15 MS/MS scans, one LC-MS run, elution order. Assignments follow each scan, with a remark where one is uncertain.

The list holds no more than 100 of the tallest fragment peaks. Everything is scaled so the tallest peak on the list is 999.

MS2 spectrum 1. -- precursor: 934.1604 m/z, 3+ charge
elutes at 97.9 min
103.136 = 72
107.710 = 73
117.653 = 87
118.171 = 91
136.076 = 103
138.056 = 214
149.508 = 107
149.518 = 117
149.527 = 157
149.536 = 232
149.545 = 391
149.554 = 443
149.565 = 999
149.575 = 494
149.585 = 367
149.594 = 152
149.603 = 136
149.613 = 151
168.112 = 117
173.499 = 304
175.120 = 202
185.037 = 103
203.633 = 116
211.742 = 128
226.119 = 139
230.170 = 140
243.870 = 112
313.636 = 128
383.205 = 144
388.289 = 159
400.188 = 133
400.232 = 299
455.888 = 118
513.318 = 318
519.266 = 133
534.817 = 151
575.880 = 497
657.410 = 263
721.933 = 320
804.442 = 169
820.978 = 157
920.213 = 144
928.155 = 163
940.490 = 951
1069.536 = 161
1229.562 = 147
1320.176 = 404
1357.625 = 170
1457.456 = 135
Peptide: [TMTpro]-K[TMTpro]LSVNYEQC[Carbamidomethyl]EPNSELPQR selected as M+1 (firm, 99%)
Neutral mass: 2799.459 Da (M+1 peak)
Annotation:
mz,ion
136.076,Imm-Y
175.120,y1
383.205,y3-NH3
400.232,y3
513.318,y4
575.880,b5²⁺
657.410,b6²⁺
721.933,b7²⁺
928.155,precursor-NH3³⁺
940.490,y8
1069.536,y9
1229.562,y10
1357.625,y11

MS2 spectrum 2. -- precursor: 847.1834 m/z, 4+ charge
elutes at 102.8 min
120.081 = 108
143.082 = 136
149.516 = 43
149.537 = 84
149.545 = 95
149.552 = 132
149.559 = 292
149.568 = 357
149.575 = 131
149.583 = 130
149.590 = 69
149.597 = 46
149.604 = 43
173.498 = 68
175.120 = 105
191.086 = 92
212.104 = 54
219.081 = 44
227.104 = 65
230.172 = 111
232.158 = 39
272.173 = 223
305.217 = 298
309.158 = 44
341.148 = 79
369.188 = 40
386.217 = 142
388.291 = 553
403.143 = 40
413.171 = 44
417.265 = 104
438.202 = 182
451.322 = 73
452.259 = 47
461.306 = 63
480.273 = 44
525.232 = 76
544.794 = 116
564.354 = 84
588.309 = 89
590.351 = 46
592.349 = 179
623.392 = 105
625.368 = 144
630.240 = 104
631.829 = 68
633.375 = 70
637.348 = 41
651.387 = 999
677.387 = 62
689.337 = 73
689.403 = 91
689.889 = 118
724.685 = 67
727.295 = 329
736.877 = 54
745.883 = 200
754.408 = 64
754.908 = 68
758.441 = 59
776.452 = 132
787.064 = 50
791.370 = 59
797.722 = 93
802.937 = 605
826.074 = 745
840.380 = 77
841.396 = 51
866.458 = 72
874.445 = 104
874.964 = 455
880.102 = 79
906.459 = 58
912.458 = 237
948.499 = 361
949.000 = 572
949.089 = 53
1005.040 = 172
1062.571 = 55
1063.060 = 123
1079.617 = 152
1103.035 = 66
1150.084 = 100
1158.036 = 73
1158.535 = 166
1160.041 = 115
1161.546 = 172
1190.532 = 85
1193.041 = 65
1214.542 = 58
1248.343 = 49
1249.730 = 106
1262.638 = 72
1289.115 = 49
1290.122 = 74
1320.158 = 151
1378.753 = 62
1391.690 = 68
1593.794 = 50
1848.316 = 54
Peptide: SMK[TMTpro]PPGGESSDLFGSPEEGISSSK[TMTpro]PNR (firm, 99%)
Neutral mass: 3384.704 Da
Annotation:
mz,ion
120.081,Imm-F
175.120,y1
191.086,a2
212.104,int PGG
219.081,b2
305.217,intact tag
309.158,int PPGG
341.148,int PGGE
369.188,y3-NH3
386.217,y3
413.171,int PEEG
438.202,int PPGGE
480.273,b7²⁺
525.232,int PPGGES
544.794,b8²⁺
588.309,b9²⁺
623.392,a3
625.368,y9²⁺
631.829,b10²⁺
633.375,b3-H2O
651.387,b3
689.337,b11²⁺
689.889,y10²⁺
736.877,b12-H2O²⁺
745.883,b12²⁺
754.408,y11²⁺
754.908,y11²⁺ 13C
802.937,y12²⁺
866.458,y14-NH3²⁺
874.964,y14²⁺
880.102,y23³⁺
912.458,y24³⁺
948.499,y15²⁺
949.000,y15²⁺ 13C
1005.040,y16²⁺
1079.617,y7
1249.730,y9
1262.638,b10

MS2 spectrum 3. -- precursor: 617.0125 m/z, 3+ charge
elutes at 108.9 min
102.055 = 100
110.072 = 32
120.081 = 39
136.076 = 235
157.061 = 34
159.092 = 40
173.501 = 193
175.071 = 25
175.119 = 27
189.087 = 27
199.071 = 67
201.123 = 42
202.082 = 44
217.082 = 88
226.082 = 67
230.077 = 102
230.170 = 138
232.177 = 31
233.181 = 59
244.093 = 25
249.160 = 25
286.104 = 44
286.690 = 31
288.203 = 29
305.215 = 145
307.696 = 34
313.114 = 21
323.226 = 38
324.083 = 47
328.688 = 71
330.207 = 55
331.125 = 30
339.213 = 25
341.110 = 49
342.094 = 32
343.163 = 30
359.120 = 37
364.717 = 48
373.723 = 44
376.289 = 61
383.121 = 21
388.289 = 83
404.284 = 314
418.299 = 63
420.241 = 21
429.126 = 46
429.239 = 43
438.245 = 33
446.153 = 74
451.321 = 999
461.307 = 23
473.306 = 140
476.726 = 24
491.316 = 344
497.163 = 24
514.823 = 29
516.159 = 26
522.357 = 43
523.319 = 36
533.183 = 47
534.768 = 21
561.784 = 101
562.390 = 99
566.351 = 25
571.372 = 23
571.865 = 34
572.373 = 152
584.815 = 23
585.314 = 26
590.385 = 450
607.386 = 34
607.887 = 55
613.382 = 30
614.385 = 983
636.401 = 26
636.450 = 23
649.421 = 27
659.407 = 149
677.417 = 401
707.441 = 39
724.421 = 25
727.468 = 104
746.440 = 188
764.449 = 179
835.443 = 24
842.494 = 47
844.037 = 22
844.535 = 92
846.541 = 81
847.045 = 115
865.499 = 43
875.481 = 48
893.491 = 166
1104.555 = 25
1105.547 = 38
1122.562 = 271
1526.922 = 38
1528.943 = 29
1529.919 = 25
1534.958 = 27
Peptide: TSK[TMTpro]AEEDGIYK[TMTpro] (speculative, 25%); or anything else (fair, 75%)
Neutral mass: 1848.016 Da
Annotation:
mz,ion
102.055,Imm-E
136.076,Imm-Y
189.087,b2
305.215,intact tag
307.696,y2²⁺
451.321,y1
561.784,b8²⁺
614.385,y2
727.468,y3
1104.555,b8-H2O
1122.562,b8

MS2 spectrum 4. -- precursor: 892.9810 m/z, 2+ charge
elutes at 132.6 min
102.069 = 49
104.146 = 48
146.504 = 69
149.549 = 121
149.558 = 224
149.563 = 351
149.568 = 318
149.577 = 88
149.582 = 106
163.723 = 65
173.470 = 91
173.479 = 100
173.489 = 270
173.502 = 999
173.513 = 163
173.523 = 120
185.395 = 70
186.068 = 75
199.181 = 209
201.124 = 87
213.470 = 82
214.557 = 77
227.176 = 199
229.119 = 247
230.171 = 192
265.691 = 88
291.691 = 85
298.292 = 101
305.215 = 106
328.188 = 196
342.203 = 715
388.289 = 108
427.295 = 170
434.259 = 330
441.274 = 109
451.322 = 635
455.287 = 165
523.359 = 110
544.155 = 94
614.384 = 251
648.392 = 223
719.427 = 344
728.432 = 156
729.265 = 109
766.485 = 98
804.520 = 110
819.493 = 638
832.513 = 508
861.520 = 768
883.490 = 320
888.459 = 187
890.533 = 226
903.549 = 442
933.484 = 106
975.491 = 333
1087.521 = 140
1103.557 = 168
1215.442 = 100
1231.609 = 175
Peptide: LLDLVQQSC[Carbamidomethyl]NYK[TMTpro] (firm, 99%)
Neutral mass: 1783.947 Da
Annotation:
mz,ion
199.181,a2
227.176,b2
305.215,intact tag
328.188,int DLV
342.203,b3
427.295,a4
441.274,int LDLV
451.322,y1
455.287,b4
614.384,y2
728.432,y3
888.459,y4
975.491,y5
1103.557,y6
1231.609,y7

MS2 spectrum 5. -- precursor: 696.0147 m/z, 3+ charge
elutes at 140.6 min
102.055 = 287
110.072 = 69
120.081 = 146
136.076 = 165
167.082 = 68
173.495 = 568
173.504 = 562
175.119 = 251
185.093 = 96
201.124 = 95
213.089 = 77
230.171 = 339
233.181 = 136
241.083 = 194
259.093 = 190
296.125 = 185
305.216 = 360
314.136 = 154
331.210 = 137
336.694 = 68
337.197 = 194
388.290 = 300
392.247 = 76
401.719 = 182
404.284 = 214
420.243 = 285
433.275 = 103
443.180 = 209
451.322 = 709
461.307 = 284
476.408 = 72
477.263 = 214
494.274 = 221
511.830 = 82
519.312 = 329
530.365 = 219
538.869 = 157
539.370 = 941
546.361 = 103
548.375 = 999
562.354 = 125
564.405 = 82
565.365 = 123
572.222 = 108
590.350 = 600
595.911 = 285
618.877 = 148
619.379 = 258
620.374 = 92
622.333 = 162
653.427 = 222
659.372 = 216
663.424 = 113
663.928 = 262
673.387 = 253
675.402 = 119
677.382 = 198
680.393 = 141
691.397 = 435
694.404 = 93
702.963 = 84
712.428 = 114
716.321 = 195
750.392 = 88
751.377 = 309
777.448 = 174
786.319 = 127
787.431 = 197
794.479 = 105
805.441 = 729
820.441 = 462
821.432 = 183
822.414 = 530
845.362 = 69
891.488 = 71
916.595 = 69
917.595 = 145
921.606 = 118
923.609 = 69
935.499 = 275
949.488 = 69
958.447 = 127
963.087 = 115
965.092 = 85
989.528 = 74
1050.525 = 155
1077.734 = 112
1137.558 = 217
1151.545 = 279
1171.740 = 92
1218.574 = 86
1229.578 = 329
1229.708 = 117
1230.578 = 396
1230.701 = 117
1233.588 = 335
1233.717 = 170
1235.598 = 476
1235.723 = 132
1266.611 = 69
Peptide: [TMTpro]-VDATEESDLAQ[Deamidated]QYGVR (good, 95%)
Neutral mass: 2085.022 Da
Annotation:
mz,ion
102.055,Imm-E
136.076,Imm-Y
175.119,y1
305.216,intact tag
331.210,y3
404.284,b1
494.274,y4
519.312,b2
562.354,a3
590.350,b3
622.333,y5
673.387,b4-H2O
691.397,b4
751.377,y6
820.441,b5
822.414,y7
935.499,y8
949.488,b6
1050.525,y9
1137.558,y10
1151.545,b8
1266.611,y11

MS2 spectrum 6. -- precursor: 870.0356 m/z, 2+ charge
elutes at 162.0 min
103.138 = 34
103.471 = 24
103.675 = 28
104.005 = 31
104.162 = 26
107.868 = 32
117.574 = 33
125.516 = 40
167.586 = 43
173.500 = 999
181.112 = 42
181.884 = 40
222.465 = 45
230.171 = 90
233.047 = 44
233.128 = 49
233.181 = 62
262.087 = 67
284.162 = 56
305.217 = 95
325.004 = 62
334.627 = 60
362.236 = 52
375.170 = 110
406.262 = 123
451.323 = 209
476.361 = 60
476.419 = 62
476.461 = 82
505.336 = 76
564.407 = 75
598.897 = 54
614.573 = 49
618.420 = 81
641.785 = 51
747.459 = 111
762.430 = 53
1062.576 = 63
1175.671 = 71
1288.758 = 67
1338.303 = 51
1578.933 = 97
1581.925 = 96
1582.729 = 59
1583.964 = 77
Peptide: [TMTpro]-TVLEEQGLLK[TMTpro] selected as M+1 (fair, 80%); or [TMTpro]-TVLEEQ[Deamidated]GLLK[TMTpro] (speculative, 10%)
Neutral mass: 1738.057 Da (M+1 peak)
Annotation, taking the likeliest candidate:
mz,ion
305.217,intact tag
406.262,b1
451.323,y1
505.336,b2
564.407,y2
618.420,b3
747.459,b4

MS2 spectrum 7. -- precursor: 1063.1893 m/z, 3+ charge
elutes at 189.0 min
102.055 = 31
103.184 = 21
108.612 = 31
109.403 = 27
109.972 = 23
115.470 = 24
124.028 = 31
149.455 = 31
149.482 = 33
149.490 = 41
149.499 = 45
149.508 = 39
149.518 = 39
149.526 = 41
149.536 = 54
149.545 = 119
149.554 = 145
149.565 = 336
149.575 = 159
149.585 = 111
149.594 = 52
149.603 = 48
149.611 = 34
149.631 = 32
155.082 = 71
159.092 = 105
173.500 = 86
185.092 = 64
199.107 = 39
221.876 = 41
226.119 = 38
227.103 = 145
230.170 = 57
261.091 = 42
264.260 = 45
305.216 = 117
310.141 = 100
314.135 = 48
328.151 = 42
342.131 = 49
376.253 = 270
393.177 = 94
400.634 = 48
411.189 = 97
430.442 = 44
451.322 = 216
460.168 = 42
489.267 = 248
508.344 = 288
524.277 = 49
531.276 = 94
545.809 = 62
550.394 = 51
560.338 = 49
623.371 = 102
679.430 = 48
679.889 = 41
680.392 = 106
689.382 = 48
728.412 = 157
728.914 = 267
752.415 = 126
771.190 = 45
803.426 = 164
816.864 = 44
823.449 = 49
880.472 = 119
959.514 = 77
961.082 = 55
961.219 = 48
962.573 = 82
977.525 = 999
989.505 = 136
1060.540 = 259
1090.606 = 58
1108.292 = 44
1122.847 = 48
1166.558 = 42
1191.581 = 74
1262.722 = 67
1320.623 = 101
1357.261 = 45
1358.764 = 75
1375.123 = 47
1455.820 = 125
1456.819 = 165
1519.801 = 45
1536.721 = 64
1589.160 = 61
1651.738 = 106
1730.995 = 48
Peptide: [TMTpro]-APSENWAMEGGTDP[Oxidation]ETTLPGAEDGK[TMTpro] selected as M+3 (good, 85%); or [TMTpro]-APSENWAM[Oxidation]EGGTDPETTLPGAEDGK[TMTpro] selected as M+3 (speculative, 5%)
Neutral mass: 3186.546 Da (M+3 peak)
Annotation, taking the likeliest candidate:
mz,ion
102.055,Imm-E
155.082,int PG
159.092,Imm-W
185.092,int PS
226.119,int PGA
261.091,int ME
305.216,intact tag
314.135,int PSE
376.253,b1
451.322,y1
489.267,y7²⁺
508.344,y2
545.809,y8²⁺
560.338,b3
623.371,y3
689.382,b4
752.415,y4
803.426,b5
823.449,y5
880.472,y6
959.514,y7-H2O
977.525,y7
989.505,b6
1060.540,b7
1090.606,y8
1191.581,b8
1320.623,b9

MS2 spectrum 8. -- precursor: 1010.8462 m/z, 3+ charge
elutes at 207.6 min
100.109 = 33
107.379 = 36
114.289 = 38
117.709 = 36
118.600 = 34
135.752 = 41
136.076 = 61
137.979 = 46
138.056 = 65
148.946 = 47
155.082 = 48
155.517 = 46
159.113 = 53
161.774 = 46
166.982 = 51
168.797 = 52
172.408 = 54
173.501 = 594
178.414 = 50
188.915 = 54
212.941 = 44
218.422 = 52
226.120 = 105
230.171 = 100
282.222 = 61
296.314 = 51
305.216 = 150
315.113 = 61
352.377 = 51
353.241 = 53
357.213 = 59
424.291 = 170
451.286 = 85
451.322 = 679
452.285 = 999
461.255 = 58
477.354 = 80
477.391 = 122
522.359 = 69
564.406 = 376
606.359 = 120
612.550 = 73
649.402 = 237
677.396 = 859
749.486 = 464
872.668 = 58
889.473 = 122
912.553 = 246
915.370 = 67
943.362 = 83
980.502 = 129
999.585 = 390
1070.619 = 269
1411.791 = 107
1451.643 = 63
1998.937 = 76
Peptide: [TMTpro]-FPGAPN[Deamidated]GGGSSC[Carbamidomethyl]GPAGGGGLASYGQLK[TMTpro] (good, 90%)
Neutral mass: 3029.517 Da
Annotation:
mz,ion
136.076,Imm-Y
155.082,int PG
226.120,int PGA
305.216,intact tag
315.113,int C[Carbamidomethyl]GP
424.291,a1
451.322,y1
452.285,b1
564.406,y2
606.359,b3
649.402,a4
677.396,b4
749.486,y4
889.473,b6
912.553,y5
999.585,y6
1070.619,y7
1411.791,y12

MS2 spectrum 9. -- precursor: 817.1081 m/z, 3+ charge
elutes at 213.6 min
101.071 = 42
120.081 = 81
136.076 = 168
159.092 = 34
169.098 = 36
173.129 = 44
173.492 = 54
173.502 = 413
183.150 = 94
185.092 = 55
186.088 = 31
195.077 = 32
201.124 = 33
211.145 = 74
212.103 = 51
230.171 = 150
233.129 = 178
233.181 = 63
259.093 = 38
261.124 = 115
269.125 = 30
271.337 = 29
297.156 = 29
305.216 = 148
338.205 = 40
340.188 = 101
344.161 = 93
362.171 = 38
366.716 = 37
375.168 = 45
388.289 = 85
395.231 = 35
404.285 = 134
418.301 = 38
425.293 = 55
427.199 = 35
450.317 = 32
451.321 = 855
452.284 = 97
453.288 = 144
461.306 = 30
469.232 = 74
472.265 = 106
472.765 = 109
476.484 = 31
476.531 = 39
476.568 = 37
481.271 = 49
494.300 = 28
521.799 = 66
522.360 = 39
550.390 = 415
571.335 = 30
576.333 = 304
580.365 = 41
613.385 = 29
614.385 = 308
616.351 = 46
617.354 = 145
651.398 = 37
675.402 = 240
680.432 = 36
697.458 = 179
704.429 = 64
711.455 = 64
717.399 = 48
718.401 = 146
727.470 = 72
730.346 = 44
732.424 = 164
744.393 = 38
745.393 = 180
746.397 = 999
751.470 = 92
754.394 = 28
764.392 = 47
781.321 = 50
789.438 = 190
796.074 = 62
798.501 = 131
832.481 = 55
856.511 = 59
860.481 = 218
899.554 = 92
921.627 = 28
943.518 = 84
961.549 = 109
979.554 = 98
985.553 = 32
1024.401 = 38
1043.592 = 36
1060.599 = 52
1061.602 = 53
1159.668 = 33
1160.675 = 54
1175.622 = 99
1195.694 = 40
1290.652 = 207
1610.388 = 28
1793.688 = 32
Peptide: [TMTpro]-VGDVGQTVDDPYTTFVK[TMTpro] (firm, 99%)
Neutral mass: 2448.302 Da
Annotation:
mz,ion
101.071,Imm-Q
120.081,Imm-F
136.076,Imm-Y
305.216,intact tag
344.161,int PYT-H2O
362.171,int PYT
404.285,b1
451.321,y1
461.306,b2
550.390,y2
571.335,y7-H2O²⁺
576.333,b3
675.402,b4
680.432,y3-NH3
697.458,y3
704.429,a5
732.424,b5
798.501,y4
832.481,a6
860.481,b6
899.554,y5
943.518,b7-H2O
1060.599,b8
1061.602,b8 13C
1159.668,y7
1175.622,b9
1290.652,b10

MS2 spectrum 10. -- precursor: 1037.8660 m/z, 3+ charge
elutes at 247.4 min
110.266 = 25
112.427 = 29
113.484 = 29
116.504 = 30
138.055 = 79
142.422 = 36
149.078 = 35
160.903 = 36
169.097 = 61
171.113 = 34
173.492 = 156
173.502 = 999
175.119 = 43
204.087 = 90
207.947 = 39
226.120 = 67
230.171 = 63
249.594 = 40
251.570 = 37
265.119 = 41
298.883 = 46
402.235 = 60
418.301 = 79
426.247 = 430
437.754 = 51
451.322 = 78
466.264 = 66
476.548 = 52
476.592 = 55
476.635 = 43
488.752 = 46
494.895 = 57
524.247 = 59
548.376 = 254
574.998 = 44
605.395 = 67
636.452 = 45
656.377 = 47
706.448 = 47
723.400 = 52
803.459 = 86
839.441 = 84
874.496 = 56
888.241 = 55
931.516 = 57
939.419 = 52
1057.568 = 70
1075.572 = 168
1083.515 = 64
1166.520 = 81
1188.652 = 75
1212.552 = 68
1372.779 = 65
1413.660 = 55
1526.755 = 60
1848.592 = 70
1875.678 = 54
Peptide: [TMTpro]-LQQEAGSGILAPAGMGLEEDGLQDPGPR selected as M+1 (good, 90%)
Neutral mass: 3110.576 Da (M+1 peak)
Annotation:
mz,ion
175.119,y1
226.120,int PAG
418.301,b1
426.247,y4
524.247,y5-NH3
803.459,b4
839.441,y8
874.496,b5
931.516,b6
1057.568,b8-H2O
1075.572,b8
1083.515,y10
1188.652,b9
1212.552,y11
1372.779,b11

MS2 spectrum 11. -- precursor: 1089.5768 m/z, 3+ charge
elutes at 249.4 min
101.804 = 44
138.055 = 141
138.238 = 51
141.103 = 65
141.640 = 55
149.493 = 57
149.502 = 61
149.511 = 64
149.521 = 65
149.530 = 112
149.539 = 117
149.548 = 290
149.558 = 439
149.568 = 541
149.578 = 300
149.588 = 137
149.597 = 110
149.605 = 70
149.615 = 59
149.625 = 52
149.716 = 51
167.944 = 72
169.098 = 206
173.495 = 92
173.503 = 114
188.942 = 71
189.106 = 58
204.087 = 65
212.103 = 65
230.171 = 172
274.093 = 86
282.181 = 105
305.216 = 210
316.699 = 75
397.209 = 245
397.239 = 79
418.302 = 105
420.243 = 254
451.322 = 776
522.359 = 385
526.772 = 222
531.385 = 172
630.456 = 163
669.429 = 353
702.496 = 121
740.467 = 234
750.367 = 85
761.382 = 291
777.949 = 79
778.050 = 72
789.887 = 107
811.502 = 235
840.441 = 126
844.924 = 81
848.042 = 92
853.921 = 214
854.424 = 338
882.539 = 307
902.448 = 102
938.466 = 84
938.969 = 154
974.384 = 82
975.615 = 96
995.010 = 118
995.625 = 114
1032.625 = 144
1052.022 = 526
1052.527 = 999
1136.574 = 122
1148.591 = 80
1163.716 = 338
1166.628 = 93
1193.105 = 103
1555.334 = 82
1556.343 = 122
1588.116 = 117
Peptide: [TMTpro]-DYTRPDLPSGDGQPALDPAIAAAFAK[TMTpro] selected as M+1 (tentative, 60%); or [TMTpro]-DYTRPDLPSGDGQ[Deamidated]PALDPAIAAAFAK[TMTpro] (speculative, 10%); or anything else (speculative, 30%)
Neutral mass: 3265.709 Da (M+1 peak)
Annotation, taking the likeliest candidate:
mz,ion
141.103,int PA-CO
169.098,int PA
282.181,int PAL
305.216,intact tag
397.209,int PALD
420.243,b1
451.322,y1
522.359,y2
526.772,b6²⁺
669.429,y3
740.467,y4
761.382,b11²⁺
789.887,b12²⁺
811.502,y5
844.924,b13-H2O²⁺
853.921,b13²⁺
854.424,b13²⁺ 13C
882.539,y6
902.448,b14²⁺
995.625,y7
1052.022,b17²⁺
1052.527,b17²⁺ 13C
1148.591,b7-NH3
1163.716,y9

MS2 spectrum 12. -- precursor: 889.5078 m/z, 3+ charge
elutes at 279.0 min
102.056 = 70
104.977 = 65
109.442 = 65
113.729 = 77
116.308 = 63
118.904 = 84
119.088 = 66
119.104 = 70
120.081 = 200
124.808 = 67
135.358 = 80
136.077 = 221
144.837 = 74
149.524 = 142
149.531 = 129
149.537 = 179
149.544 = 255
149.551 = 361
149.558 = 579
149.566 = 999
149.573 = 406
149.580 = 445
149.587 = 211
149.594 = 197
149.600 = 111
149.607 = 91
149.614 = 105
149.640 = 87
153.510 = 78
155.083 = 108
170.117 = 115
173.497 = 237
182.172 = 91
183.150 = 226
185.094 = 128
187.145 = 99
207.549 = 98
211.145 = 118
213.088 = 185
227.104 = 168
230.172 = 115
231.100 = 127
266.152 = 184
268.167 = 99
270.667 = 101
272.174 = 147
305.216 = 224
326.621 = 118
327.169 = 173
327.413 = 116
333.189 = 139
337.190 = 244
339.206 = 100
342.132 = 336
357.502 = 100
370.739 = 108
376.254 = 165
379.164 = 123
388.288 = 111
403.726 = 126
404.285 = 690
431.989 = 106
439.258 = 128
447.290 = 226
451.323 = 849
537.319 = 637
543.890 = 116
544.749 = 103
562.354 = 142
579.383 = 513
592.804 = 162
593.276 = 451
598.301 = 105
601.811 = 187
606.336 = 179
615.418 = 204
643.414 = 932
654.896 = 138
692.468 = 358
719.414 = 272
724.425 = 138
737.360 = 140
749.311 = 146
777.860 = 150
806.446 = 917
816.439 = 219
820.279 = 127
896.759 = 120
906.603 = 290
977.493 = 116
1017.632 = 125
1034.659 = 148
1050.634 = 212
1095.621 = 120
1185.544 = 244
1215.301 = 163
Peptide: [TMTpro]-VPSMSPESTLLNAQTLIQK[TMTpro] selected as M+1 (good, 90%)
Neutral mass: 2665.502 Da (M+1 peak)
Annotation:
mz,ion
102.056,Imm-E
305.216,intact tag
404.285,b1
451.323,y1
562.354,y2-NH3
579.383,y2
692.468,y3
719.414,b4
806.446,b5
906.603,y5
1017.632,y6-NH3
1034.659,y6

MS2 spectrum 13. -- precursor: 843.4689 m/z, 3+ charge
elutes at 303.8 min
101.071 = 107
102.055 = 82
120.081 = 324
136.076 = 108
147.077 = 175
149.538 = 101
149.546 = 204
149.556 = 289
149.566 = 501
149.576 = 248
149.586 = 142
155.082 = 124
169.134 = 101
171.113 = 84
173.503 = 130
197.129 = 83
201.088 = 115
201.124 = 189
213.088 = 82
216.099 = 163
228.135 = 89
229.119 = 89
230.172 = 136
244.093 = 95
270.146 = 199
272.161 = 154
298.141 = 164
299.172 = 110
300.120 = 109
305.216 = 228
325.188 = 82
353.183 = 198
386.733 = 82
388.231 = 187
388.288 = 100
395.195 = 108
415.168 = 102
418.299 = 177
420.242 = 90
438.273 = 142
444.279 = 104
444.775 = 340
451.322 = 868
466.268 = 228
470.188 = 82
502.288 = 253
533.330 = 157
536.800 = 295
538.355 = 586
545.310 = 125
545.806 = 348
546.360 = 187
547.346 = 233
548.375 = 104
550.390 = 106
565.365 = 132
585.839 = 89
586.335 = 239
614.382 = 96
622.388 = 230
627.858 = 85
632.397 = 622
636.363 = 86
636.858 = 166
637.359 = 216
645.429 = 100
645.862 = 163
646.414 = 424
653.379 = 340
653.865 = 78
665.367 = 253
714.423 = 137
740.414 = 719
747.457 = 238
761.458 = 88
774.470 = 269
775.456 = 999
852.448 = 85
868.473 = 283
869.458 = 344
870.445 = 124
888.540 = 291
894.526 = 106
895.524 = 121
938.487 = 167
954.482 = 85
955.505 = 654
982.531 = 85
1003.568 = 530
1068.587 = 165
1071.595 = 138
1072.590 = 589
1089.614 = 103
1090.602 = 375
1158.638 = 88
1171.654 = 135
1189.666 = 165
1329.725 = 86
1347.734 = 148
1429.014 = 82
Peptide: [TMTpro]-LQ[Deamidated]VELDSVTGLLSQSDSK[TMTpro] (good, 95%)
Neutral mass: 2527.385 Da
Annotation:
mz,ion
101.071,Imm-Q
102.055,Imm-E
272.161,int TGL
305.216,intact tag
418.299,b1
451.322,y1
538.355,y2
547.346,b2
636.363,y3-NH3
646.414,b3
653.379,y3
740.414,y4
747.457,a4
775.456,b4
868.473,y5
888.540,b5
938.487,y6-NH3
955.505,y6
982.531,y16-H2O²⁺
1003.568,b6
1068.587,y7
1072.590,b7-H2O
1090.602,b7
1171.654,b8-H2O
1189.666,b8
1329.725,b10-H2O
1347.734,b10

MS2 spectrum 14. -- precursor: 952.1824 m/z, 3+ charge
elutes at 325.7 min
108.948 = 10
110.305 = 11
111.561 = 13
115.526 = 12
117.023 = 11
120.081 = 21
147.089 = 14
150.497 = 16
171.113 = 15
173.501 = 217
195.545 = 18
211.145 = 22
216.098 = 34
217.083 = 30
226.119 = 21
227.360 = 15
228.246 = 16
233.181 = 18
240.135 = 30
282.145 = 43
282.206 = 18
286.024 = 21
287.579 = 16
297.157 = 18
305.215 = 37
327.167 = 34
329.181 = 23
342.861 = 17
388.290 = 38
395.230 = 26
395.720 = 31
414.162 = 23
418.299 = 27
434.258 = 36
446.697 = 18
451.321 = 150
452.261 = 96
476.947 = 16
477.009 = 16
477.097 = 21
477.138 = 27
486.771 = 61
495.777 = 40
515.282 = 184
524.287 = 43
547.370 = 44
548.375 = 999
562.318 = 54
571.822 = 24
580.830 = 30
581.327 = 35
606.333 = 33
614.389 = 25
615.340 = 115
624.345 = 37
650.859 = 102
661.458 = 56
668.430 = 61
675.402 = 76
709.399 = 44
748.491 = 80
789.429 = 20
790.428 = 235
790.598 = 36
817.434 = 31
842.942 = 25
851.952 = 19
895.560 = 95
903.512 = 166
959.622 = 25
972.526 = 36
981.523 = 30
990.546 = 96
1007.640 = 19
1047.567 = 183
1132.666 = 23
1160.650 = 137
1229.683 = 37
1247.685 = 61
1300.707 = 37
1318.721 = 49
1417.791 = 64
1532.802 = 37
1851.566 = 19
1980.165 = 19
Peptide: [TMTpro]-EQEVLQGWK[TMTpro]ELLAAC[Carbamidomethyl]EDAR selected as M+1 (speculative, 30%); or anything else (fair, 70%)
Neutral mass: 2853.525 Da (M+1 peak)
Annotation:
mz,ion
305.215,intact tag
434.258,b1
562.318,b2
790.428,b4
903.512,b5

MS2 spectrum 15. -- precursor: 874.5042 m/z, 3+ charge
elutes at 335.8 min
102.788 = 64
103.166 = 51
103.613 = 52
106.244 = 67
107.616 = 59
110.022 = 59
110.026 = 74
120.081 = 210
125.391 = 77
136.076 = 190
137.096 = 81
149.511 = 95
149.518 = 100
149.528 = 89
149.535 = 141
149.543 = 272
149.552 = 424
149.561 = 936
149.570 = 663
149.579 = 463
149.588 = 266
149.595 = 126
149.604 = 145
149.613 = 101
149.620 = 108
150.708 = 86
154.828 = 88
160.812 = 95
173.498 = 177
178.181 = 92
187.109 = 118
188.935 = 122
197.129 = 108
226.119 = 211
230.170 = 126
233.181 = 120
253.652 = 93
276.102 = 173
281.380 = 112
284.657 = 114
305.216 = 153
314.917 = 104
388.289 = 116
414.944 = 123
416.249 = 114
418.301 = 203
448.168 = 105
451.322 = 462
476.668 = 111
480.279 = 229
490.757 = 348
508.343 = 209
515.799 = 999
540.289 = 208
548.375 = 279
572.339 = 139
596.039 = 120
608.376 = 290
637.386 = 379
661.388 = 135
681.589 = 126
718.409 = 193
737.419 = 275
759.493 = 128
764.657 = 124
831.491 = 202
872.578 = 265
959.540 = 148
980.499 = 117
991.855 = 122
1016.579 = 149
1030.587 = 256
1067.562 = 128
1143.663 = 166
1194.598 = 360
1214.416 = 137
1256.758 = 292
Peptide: [TMTpro]-LQN[Deamidated]GLQALLISDLSNVEGK[TMTpro] (good, 95%); or [TMTpro]-LQ[Deamidated]NGLQALLISDLSNVEGK[TMTpro] (speculative, 5%)
Neutral mass: 2620.491 Da
Annotation, taking the likeliest candidate:
mz,ion
305.216,intact tag
418.301,b1
451.322,y1
508.343,y2
637.386,y3
661.388,b3
718.409,b4
831.491,b5
1030.587,b7
1143.663,b8
1256.758,b9

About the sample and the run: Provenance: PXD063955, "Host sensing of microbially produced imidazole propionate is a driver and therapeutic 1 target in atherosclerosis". Species: Mus musculus. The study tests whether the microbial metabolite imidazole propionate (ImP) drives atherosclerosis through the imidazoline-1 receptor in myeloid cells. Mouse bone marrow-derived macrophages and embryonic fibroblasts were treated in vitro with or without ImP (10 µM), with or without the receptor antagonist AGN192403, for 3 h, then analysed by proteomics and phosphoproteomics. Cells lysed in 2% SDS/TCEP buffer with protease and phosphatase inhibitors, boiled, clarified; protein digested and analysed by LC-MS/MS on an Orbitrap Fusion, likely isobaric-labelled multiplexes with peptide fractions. The digest was prepared with trypsin. Spectra were acquired by HCD fragmentation; the instrument was Orbitrap Fusion.